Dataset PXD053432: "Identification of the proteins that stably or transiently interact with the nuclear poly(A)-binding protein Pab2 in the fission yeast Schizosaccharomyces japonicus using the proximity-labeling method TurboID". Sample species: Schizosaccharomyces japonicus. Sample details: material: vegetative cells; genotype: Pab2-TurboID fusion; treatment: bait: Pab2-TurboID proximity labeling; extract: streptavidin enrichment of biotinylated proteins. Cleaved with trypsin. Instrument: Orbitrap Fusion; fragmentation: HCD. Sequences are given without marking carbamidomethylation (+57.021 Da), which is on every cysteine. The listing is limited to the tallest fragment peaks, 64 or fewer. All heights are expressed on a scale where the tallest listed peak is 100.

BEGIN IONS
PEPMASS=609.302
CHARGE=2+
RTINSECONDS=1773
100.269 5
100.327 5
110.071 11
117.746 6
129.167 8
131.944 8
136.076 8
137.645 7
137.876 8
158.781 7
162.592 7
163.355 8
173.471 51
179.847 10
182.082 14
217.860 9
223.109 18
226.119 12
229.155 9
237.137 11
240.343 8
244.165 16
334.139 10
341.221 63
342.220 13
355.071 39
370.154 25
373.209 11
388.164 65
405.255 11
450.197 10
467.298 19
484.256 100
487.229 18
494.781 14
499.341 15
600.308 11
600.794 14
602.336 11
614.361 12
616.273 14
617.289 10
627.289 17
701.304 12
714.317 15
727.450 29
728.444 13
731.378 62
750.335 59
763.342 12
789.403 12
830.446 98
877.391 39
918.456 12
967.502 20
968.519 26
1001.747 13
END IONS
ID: SYHVEFNPPK (prob. 99%)
PTMs: none | Chemical formula: C57H80N14O16 | Theoretical neutral mass: 1216.5877 Da | Matched intensity: 53% | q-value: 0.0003 | Taxon: Schizosaccharomyces japonicus | Measured neutral mass: 1216.589 Da
Fragment annotation:
110.071 → immonium H
136.076 → immonium Y
223.109 → a2
237.137 → int HV
244.165 → y2
341.221 → y3
370.154 → b3-H2O
388.164 → b3
484.256 → y8²⁺
487.229 → b4
600.308 → precursor-H2O²⁺
600.794 → precursor-NH3²⁺
602.336 → y5
616.273 → b5
731.378 → y6
763.342 → b6
830.446 → y7
877.391 → b7
967.502 → y8